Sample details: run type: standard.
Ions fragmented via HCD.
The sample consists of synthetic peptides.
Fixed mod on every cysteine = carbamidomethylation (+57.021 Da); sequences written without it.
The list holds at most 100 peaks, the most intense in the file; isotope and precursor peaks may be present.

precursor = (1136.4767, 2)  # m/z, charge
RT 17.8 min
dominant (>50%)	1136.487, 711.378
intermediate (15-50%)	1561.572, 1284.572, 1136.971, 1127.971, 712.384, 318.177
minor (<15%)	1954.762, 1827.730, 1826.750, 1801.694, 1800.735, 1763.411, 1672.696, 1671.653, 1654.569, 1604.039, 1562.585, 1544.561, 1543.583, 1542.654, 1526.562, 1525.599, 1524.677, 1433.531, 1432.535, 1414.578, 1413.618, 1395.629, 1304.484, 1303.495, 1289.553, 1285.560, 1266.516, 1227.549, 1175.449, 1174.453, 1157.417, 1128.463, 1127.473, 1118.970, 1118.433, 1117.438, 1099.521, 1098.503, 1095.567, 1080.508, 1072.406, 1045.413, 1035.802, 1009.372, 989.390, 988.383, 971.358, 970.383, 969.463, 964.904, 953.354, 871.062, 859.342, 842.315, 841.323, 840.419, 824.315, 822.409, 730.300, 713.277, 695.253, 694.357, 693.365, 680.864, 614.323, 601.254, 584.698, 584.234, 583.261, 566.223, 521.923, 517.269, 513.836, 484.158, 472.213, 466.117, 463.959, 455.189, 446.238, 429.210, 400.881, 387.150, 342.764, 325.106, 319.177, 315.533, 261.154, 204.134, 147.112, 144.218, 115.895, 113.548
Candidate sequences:
  AGTNQEEEEGEEEEPPAQGGGK | 0.99
Modified residues: none
Mass error: -1.0 ppm
Matched intensity: 66%
Cleavages seen: 18 of 21
Residues the ladder does not order: A1-N4
Peak identities:
147.11 → y1
204.13 → y2
261.15 → y3
318.18 → y4
319.18 → y4 M+1
387.15 → int(QEE)
429.21 → y5-NH3
446.24 → y5
455.19 → b5-NH3
472.21 → b5
517.27 → y6
584.23 → b6-NH3
601.25 → b6
614.32 → y7
694.36 → y8-NH3
711.38 → y8
712.38 → y8 M+1
713.28 → b7-NH3
730.30 → b7
822.41 → y9-H2O
840.42 → y9
841.32 → b8-H2O
842.32 → b8-NH3
859.34 → b8
964.90 → y18++
969.46 → y10
970.38 → b9-H2O
971.36 → b9-NH3
988.38 → b9
989.39 → b9 M+1
1045.41 → b10
1080.51 → y11-H2O
1098.50 → y11
1127.47 → p-H2O++
1127.97 → p-H2O++ M+1
1128.46 → p-H2O++ M+2
1157.42 → b11-NH3
1174.45 → b11
1175.45 → b11 M+1
1227.55 → y12
1284.57 → y13
1303.50 → b12
1413.62 → y14
1432.54 → b13
1433.53 → b13 M+1
1542.65 → y15
1543.58 → b14-H2O
1544.56 → b14-NH3
1561.57 → b14
1562.59 → b14 M+1
1800.74 → y17
1954.76 → b18